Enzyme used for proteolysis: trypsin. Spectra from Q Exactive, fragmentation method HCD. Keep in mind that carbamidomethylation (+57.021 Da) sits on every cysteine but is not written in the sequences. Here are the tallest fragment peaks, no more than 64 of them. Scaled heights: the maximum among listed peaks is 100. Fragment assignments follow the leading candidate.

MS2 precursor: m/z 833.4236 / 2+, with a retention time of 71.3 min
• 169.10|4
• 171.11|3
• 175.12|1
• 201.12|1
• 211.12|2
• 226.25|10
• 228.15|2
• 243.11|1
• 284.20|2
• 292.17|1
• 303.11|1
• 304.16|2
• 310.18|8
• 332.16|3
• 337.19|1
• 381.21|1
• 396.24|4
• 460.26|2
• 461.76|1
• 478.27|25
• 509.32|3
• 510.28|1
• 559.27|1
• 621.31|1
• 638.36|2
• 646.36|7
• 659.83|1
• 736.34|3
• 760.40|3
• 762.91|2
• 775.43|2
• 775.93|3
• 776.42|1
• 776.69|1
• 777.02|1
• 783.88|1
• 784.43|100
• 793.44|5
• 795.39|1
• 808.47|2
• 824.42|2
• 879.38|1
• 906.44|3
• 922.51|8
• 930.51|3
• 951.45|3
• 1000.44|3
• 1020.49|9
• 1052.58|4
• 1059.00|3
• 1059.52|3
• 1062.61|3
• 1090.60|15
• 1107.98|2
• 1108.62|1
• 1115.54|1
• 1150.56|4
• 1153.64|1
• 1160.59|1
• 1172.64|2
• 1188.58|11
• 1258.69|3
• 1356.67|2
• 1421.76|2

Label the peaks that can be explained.
169.10 [int PA] | 171.11 [int GL] | 211.12 [b2-17] | 228.15 [b2] | 292.17 [y2-18] | 310.18 [y2] | 332.16 [int PAY] | 337.19 [int PAPA] | 381.21 [y3] | 396.24 [b4-98] | 460.26 [y4-18] | 461.76 [b9-98^2] | 478.27 [y4] | 509.32 [b5-98] | 510.28 [b10-98^2] | 559.27 [b10^2] | 638.36 [b6-98] | 646.36 [y6] | 736.34 [b6] | 760.40 [y7] | 784.43 [prec-98^2] | 808.47 [b8-98] | 824.42 [prec-18^2] | 906.44 [b8] | 922.51 [b9-98] | 930.51 [y9] | 1020.49 [b9] | 1090.60 [b11-98] | 1160.59 [a11] | 1172.64 [y11] | 1188.58 [b11] | 1258.69 [b13-98] | 1356.67 [b13] | 1421.76 [b14-98]

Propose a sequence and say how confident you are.
1. ARVS(ph)LEGLNPAPAYK (0.99)

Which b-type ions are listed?
b2, b6, b8, b9, b10, b11 and b13.

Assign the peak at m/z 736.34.
That's b6 at m/z 736.34, in other words the first 6 residues (ARVSLE), charge 1+.

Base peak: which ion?
The peak at m/z 784.43 is the ion prec-98^2, which here means the whole peptide after loss of phosphoric acid.

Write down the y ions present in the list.
y2, y3, y4, y6, y7, y9 and y11.